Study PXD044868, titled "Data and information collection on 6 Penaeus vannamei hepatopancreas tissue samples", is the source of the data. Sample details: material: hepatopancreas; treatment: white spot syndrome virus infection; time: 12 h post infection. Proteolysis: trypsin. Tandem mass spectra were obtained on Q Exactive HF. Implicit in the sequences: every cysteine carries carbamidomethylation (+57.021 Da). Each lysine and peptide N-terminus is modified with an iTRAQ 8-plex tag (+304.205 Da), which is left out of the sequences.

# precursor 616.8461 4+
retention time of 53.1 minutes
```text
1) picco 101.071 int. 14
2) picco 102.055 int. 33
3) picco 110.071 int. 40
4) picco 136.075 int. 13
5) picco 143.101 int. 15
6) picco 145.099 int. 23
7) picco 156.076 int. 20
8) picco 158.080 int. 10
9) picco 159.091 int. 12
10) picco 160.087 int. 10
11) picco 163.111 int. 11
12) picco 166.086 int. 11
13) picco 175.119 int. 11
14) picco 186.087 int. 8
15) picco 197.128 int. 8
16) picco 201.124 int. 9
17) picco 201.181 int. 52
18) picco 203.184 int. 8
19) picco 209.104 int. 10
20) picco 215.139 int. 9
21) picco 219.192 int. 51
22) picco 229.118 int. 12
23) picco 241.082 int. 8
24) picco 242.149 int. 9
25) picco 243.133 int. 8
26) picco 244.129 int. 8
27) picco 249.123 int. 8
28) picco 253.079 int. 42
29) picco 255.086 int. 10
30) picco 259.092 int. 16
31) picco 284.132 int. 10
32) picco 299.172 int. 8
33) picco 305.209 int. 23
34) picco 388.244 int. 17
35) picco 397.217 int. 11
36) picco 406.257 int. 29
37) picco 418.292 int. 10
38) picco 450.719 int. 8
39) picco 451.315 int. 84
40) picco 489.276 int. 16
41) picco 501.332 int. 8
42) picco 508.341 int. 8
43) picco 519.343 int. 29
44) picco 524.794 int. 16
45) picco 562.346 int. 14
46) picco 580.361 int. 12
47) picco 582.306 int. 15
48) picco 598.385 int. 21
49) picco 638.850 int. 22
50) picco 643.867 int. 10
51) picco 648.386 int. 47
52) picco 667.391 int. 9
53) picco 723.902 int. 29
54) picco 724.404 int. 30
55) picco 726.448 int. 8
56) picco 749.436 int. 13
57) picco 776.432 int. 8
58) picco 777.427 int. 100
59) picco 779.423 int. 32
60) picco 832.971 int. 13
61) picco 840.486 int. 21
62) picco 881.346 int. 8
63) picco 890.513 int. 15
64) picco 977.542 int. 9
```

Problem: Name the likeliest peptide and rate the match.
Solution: TIEEIQGLIDAHNQFK (prob. 99%)

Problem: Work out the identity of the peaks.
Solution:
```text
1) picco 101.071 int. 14 imm Q
2) picco 102.055 int. 33 imm E
3) picco 110.071 int. 40 imm H
4) picco 136.075 int. 13 unassigned
5) picco 143.101 int. 15 unassigned
6) picco 145.099 int. 23 unassigned
7) picco 156.076 int. 20 unassigned
8) picco 158.080 int. 10 unassigned
9) picco 159.091 int. 12 unassigned
10) picco 160.087 int. 10 unassigned
11) picco 163.111 int. 11 unassigned
12) picco 166.086 int. 11 unassigned
13) picco 175.119 int. 11 unassigned
14) picco 186.087 int. 8 internal QG
15) picco 197.128 int. 8 unassigned
16) picco 201.124 int. 9 internal ID-CO
17) picco 201.181 int. 52 unassigned
18) picco 203.184 int. 8 unassigned
19) picco 209.104 int. 10 internal AH
20) picco 215.139 int. 9 internal IE-CO
21) picco 219.192 int. 51 unassigned
22) picco 229.118 int. 12 internal ID
23) picco 241.082 int. 8 internal EE-H2O
24) picco 242.149 int. 9 internal IQ
25) picco 243.133 int. 8 internal IE
26) picco 244.129 int. 8 unassigned
27) picco 249.123 int. 8 unassigned
28) picco 253.079 int. 42 unassigned
29) picco 255.086 int. 10 unassigned
30) picco 259.092 int. 16 internal EE
31) picco 284.132 int. 10 unassigned
32) picco 299.172 int. 8 internal IQG
33) picco 305.209 int. 23 unassigned
34) picco 388.244 int. 17 unassigned
35) picco 397.217 int. 11 unassigned
36) picco 406.257 int. 29 b1
37) picco 418.292 int. 10 unassigned
38) picco 450.719 int. 8 unassigned
39) picco 451.315 int. 84 y1
40) picco 489.276 int. 16 y5++
41) picco 501.332 int. 8 b2-H2O
42) picco 508.341 int. 8 unassigned
43) picco 519.343 int. 29 b2
44) picco 524.794 int. 16 y6++
45) picco 562.346 int. 14 unassigned
46) picco 580.361 int. 12 unassigned
47) picco 582.306 int. 15 y7++
48) picco 598.385 int. 21 y2
49) picco 638.850 int. 22 y8++
50) picco 643.867 int. 10 unassigned
51) picco 648.386 int. 47 b3
52) picco 667.391 int. 9 unassigned
53) picco 723.902 int. 29 y10++
54) picco 724.404 int. 30 y10++ isotope
55) picco 726.448 int. 8 y3
56) picco 749.436 int. 13 a4
57) picco 776.432 int. 8 unassigned
58) picco 777.427 int. 100 b4
59) picco 779.423 int. 32 y11-NH3++
60) picco 832.971 int. 13 unassigned
61) picco 840.486 int. 21 y4
62) picco 881.346 int. 8 unassigned
63) picco 890.513 int. 15 b5
64) picco 977.542 int. 9 y5
```

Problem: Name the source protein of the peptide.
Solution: Putative alpha-actinin, sarcomeric isoform X2 (C7M84_004825, A0A423TJG5), residues 419 to 434.

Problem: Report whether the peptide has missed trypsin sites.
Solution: It has none.

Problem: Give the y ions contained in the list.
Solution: y1, y2, y3, y4, y5, y6, y7, y8 and y10.